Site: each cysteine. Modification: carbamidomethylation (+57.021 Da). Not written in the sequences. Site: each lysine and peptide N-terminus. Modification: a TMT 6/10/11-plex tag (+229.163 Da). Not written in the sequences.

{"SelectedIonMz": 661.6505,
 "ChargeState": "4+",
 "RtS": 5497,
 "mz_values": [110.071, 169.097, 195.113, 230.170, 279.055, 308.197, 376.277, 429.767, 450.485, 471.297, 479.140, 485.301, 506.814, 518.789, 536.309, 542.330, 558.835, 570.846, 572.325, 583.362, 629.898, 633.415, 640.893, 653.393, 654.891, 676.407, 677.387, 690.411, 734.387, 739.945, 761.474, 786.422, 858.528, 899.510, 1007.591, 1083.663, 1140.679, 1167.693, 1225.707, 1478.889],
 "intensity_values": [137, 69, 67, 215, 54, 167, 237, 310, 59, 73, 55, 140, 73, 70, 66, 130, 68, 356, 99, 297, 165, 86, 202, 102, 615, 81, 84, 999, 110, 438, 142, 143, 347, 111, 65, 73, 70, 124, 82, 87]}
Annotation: 169.097 int(PA), 195.113 int(PP), 230.170 cleaved tag, 308.197 int(PPL), 376.277 y1, 429.767 y7²⁺, 471.297 b4²⁺, 506.814 b5²⁺, 542.330 b6²⁺, 570.846 b7²⁺, 583.362 y10²⁺, 633.415 y4, 654.891 b9²⁺, 690.411 b10²⁺, 739.945 b11²⁺, 761.474 y6, 858.528 y7, 1083.663 b6, 1140.679 b7, 1478.889 b11
Putative peptide: EKPQAAGPAAVPPLPAGSGLK [secure]
Modifications: only the fixed ones | Elemental formula: C112[13C]12H206N27[15N]3O32 | Monoisotopic mass: 2642.5728 Da | Source protein: Craniofacial development protein 1 (CFDP1, A0ABI7VZS2) | Taxon: Felis catus | Stretches of unproven order: E1-Q4, P8-A9, P12-L14, A16-G17, S18-L20

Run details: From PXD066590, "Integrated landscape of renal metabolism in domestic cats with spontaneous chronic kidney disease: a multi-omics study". Sampled organism(s): Felis catus. The sample: material: kidney medulla. Protease: trypsin. The mass spectrometer was Orbitrap Fusion Lumos.